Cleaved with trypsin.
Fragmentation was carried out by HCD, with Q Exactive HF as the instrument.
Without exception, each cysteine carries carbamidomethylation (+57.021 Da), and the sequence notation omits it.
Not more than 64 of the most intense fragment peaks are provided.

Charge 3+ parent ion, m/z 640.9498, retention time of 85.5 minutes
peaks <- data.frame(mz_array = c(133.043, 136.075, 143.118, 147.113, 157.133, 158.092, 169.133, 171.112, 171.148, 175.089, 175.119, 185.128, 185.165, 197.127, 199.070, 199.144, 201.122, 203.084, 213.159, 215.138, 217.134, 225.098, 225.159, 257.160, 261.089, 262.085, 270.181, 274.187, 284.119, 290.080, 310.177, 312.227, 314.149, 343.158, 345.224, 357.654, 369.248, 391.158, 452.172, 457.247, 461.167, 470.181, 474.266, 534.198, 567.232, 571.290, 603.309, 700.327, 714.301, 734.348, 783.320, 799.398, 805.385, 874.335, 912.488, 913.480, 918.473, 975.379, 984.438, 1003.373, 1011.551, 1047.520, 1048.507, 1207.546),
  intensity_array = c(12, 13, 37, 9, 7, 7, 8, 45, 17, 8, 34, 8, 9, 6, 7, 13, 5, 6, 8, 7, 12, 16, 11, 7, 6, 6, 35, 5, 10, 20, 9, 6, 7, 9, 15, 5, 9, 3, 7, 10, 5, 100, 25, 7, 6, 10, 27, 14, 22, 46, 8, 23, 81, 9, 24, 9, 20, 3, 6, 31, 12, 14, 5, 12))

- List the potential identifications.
  HSMNPFCEIAMEEAVR
ID confidence: 0.99
Other possibilities: none in contention

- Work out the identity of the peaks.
  133.043 = immonium C(cam), 143.118 = AV-CO internal, 157.133 = IA-CO internal, 158.092 = y1-NH3, 171.112 = AV internal, 175.089 = AM-CO internal, 175.119 = y1, 185.128 = IA internal, 203.084 = AM internal, 225.098 = b2, 257.160 = y2-NH3, 261.089 = ME internal, 262.085 = CE-CO internal, 274.187 = y2, 284.119 = b5++, 290.080 = CE internal, 345.224 = y3, 357.654 = b6++, 452.172 = b4-H2O, 461.167 = AMEE internal, 470.181 = b4, 474.266 = y4, 534.198 = PFCE internal, 567.232 = b5, 603.309 = y5, 714.301 = b6, 734.348 = y6, 805.385 = y7, 874.335 = b7, 918.473 = y8, 975.379 = a8, 1003.373 = b8, 1047.520 = y9, 1207.546 = y10